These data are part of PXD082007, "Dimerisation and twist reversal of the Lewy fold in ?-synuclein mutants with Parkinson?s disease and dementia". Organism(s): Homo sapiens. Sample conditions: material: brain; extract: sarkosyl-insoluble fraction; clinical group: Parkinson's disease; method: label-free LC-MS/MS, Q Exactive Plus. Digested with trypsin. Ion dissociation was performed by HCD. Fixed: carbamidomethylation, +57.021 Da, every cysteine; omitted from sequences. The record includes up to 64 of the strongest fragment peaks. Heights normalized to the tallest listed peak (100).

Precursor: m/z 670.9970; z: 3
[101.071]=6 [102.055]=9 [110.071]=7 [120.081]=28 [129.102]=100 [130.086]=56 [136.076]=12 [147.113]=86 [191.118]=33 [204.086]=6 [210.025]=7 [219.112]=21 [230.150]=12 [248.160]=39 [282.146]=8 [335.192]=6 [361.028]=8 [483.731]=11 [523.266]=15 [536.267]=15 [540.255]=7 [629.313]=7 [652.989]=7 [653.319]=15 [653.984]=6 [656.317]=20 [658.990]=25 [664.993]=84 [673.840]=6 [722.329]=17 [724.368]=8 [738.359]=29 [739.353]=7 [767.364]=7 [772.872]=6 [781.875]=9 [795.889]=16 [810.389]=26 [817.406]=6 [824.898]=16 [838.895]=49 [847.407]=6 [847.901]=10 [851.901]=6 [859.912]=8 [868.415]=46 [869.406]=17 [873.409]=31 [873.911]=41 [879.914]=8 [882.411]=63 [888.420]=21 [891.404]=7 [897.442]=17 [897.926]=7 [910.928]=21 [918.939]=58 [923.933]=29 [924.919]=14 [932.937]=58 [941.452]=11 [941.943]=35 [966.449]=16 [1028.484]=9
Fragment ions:
147.113,y(1) +K
248.160,y(2) +T
335.192,y(3) +S
536.267,y(6) +SGG
722.329,y(8) +GE
869.406,y(9) +F
966.449,y(10) +P
483.731,y(10)(2+)
868.415,y(17)(2+)
219.112,b(2) +AF
523.266,b(10)(2+)
673.840,b(13)(2+) +PFG
738.359,b(14)(2+) +E
781.875,b(15)(2+) +S
810.389,b(16)(2+) +G
838.895,b(17)(2+) +G
882.411,b(18)(2+) +S
932.937,b(19)(2+) +T
129.102,y(1)-18
130.086,y(1)-17
230.150,y(2)-18
767.364,y(15)-17(2+)
795.889,y(16)-17(2+)
859.912,y(17)-17(2+)
888.420,y(18)-17(2+)
656.317,b(7)-18
772.872,b(15)-18(2+)
873.409,b(18)-18(2+)
873.911,b(18)-17(2+)
923.933,b(19)-18(2+)
191.118,a(2)
664.993,p-18(3+)
101.071,imm Q
102.055,imm E
120.081,imm F
Match: AFGQGGRRTNPFGESGGSTK
Match confidence: 99%
Modified residues: none
Calculated monoisotopic mass: 2009.9667 Da
Backbone bonds with an ion: 12 of 19
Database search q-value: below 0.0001
Order not shown by the fragments: A1-F2, Q4-N10